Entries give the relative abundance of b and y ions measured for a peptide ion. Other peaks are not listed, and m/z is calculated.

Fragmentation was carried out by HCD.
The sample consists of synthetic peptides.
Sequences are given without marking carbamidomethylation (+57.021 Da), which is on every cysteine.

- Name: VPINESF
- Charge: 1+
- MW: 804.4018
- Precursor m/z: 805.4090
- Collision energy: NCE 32
# Mass;INTENSITY;Annotation
166.086;10;y1
197.128;100;b2
253.118;27;y2
310.213;28;b3
424.255;58;b4
496.204;15;y4
553.298;74;b5
640.330;18;b6
706.341;72;y6

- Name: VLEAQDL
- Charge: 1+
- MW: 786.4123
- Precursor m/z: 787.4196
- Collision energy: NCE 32
# Mass;INTENSITY;Annotation
132.102;24;y1
213.160;100;b2
247.129;11;y2
342.202;75;b3
375.187;22;y3
413.239;30;b4
446.225;8;y4
541.298;8;b5
656.325;8;b6

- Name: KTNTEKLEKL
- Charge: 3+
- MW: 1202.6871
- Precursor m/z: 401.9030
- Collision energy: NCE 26
# Mass;INTENSITY;Annotation
132.102;32;y1
230.150;2;b2
251.665;7;y4++
260.197;23;y2
315.713;11;y5++
344.193;2;b3
380.234;1;y6++
389.239;20;y3
408.235;3;b7++
430.758;7;y7++
445.241;8;b4
472.756;12;b8++
487.779;22;y8++
502.324;33;y4
536.803;34;b9++
538.303;100;y9++
574.283;13;b5
630.419;20;y5
702.378;6;b6
759.461;6;y6
815.462;2;b7
860.509;10;y7
944.505;11;b8

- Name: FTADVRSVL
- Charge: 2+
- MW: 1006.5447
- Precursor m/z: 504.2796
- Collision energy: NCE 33
# Mass;INTENSITY;Annotation
132.102;5;y1
249.123;20;b2
389.198;1;b7++
474.303;6;y4
573.372;92;y5
688.399;34;y6
759.436;100;y7
777.389;2;b7
860.484;45;y8
876.457;2;b8

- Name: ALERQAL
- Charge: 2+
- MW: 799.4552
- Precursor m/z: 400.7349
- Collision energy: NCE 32
# Mass;INTENSITY;Annotation
132.102;21;y1
185.128;12;b2
203.139;4;y2
314.171;2;b3
331.198;1;y3
335.188;2;b6++
365.216;3;y6++
470.272;16;b4
487.299;24;y4
598.331;25;b5
616.341;100;y5
669.368;12;b6
729.425;22;y6

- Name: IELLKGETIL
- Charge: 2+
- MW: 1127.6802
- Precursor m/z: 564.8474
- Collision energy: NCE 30
# Mass;INTENSITY;Annotation
132.102;60;y1
243.134;100;b2
245.186;18;y2
346.234;1;y3
356.218;31;b3
442.758;9;b8++
469.302;10;b4
499.300;1;b9++
597.397;6;b5
654.419;3;b6
660.393;21;y6
773.477;24;y7
783.461;11;b7
884.509;84;b8
886.561;55;y8
997.593;25;b9
1015.603;18;y9

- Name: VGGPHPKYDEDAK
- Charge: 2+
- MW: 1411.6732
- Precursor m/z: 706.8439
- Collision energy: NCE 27
# Mass;INTENSITY;Annotation
147.113;30;y1
218.150;100;y2
333.177;8;y3
448.230;44;b5
462.219;27;y4
598.273;19;b11++
600.288;7;y10++
628.799;38;y11++
633.791;60;b12++
657.310;18;y12++
673.378;6;b7
951.468;36;b9
965.457;56;y8
1080.511;17;b10
1195.538;86;b11
1266.575;24;b12

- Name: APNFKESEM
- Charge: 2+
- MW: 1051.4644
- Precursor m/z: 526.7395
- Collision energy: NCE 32
# Mass;INTENSITY;Annotation
150.058;58;y1
169.097;20;b2
279.101;3;y2
283.140;5;b3
366.133;3;y3
430.208;8;b4
452.214;2;b8++
491.221;100;y8++
495.176;2;y4
558.303;4;b5
623.271;26;y5
687.346;6;b6
770.339;36;y6
774.378;6;b7
884.382;54;y7
903.421;11;b8
981.435;8;y8

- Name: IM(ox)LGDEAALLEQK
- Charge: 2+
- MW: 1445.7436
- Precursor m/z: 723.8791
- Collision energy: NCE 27
# Mass;INTENSITY;Annotation
147.113;3;y1
261.127;71;b2
275.171;9;y2
374.211;18;b3
404.214;13;y3
431.232;3;b4
517.298;18;y4
546.259;5;b5
593.819;3;y11++
630.382;13;y5
667.337;18;y12++
675.302;3;b6
701.419;15;y6
746.339;3;b7
772.456;15;y7
817.376;6;b8
901.499;12;y8
930.460;6;b9
1016.526;13;y9
1043.544;3;b10
1073.547;53;y10
1172.587;1;b11
1186.631;100;y11
1333.667;4;y12

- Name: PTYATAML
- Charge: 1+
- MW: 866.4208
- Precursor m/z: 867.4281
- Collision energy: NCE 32
# Mass;INTENSITY;Annotation
199.108;74;b2
263.142;20;y2
334.180;17;y3
362.171;100;b3
433.208;96;b4
506.264;7;y5
534.256;38;b5
605.293;60;b6
736.333;12;b7

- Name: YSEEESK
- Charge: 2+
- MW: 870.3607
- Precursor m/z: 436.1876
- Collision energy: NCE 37
# Mass;INTENSITY;Annotation
147.113;71;y1
234.145;100;y2
363.187;19;y3
492.230;29;y4
621.273;14;y5
708.305;52;y6